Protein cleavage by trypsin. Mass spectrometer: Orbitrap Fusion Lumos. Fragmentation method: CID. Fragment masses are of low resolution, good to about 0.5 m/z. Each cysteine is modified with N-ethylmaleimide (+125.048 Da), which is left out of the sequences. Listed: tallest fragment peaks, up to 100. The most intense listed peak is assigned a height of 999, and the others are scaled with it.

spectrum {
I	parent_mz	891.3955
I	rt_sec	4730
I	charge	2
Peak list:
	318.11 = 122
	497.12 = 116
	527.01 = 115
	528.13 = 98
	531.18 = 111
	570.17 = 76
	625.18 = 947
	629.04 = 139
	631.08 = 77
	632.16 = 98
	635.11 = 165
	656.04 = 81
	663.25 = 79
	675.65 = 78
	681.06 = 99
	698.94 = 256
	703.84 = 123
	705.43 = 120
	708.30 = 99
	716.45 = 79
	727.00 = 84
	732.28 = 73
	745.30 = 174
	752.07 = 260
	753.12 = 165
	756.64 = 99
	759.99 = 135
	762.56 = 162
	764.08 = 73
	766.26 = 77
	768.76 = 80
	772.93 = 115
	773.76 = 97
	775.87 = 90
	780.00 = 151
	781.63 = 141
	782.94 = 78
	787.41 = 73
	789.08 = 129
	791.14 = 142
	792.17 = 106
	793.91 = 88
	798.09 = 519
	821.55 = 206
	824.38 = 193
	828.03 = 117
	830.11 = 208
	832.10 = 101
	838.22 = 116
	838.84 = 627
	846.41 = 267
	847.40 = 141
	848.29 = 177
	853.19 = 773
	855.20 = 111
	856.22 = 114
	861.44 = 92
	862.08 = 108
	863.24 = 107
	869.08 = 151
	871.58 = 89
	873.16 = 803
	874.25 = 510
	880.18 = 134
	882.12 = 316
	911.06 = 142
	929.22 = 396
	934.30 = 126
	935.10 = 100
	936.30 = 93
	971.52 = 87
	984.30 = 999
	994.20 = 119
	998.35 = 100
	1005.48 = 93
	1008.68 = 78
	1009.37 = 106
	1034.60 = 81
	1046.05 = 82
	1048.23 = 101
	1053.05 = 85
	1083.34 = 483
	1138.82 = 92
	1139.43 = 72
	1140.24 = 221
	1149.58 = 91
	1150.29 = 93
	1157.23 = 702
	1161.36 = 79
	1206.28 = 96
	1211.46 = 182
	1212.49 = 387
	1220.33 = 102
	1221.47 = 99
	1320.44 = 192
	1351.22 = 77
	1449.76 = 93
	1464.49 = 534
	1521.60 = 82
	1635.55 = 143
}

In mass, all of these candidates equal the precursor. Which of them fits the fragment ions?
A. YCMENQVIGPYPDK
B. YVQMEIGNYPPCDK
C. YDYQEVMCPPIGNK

C, i.e. YDYQEVMCPPIGNK.

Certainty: secure
Fragment matches:
984.30  y8
625.18  y6
853.19  y7
1157.23  b8
1464.49  b11
798.09  b6
1083.34  y9
929.22  b7
1212.49  y10
882.12  precursor-H2O++
698.94  b5
1140.24  b8-NH3
1635.55  b13
318.11  y3
681.06  b5-H2O
528.13  y5
1521.60  b12
1351.22  b10
570.17  b4
1139.43  b8-H2O